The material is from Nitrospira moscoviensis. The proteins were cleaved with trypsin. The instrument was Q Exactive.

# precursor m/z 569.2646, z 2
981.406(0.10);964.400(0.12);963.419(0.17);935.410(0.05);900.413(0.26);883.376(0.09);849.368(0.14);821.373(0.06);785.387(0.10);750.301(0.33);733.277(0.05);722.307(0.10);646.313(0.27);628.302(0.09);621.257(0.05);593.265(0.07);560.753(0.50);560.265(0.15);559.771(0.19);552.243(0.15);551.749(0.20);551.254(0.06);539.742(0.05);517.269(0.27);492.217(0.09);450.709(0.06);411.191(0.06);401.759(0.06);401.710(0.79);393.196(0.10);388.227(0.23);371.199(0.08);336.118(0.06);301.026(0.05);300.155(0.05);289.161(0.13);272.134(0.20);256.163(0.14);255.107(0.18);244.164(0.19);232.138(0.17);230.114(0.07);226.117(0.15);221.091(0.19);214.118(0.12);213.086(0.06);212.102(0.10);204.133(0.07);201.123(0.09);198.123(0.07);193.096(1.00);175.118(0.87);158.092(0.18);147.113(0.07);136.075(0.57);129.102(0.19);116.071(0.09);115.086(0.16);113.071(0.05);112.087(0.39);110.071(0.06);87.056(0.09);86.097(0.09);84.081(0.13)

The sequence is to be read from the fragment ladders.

Taking the precursor at m/z 569.2646 with its charge of 2+, we get a neutral mass of 1136.515 Da.

Here is the y series, read from the C-terminus and starting from water plus a proton (19.018):
y1 175.118: +156.100 = R
y2 289.161: +114.043 = N
y3 388.227: +99.066 = V
y4 517.269: +129.042 = E
y5 646.313: +129.044 = E
Last y ion to MH+: 491.21 = a gap that this step does not resolve

From the N-terminus, the b series, with one proton (1.007) as its origin:
b2 221.091: +220.084 = a gap, perhaps G + Y
b3 336.118: +115.027 = D
b4 492.217: +156.099 = R
b5 621.257: +129.040 = E
b6 750.301: +129.044 = E
b7 849.368: +99.067 = V
b8 963.419: +114.051 = N
Delta (MH+ - H2O - last b): 156.09 = R

So far the sequence reads <220.084>DREEVNR, with masses in place of the unread parts.

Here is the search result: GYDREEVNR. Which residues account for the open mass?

Gap 220.084 -> GY (220.085)
Calculated mass 1136.521 Da; observed 1136.515 Da.

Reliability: near certain
Fragment annotation:
mz,ion
87.056,Imm-N
112.087,Imm-R-NH3
136.075,Imm-Y
158.092,y1-NH3
175.118,y1
193.096,a2
214.118,int VN
221.091,b2
272.134,y2-NH3
289.161,y2
336.118,b3
371.199,y3-NH3
388.227,y3
393.196,y6-NH3 2+
401.710,y6 2+
450.709,y7-NH3 2+
492.217,b4
517.269,y4
560.265,prec-H2O 2+
560.753,prec-NH3 2+
593.265,a5
621.257,b5
628.302,y5-H2O
646.313,y5
722.307,a6
733.277,b6-NH3
750.301,b6
785.387,y6-NH3
821.373,a7
849.368,b7
900.413,y7-NH3
935.410,a8
963.419,b8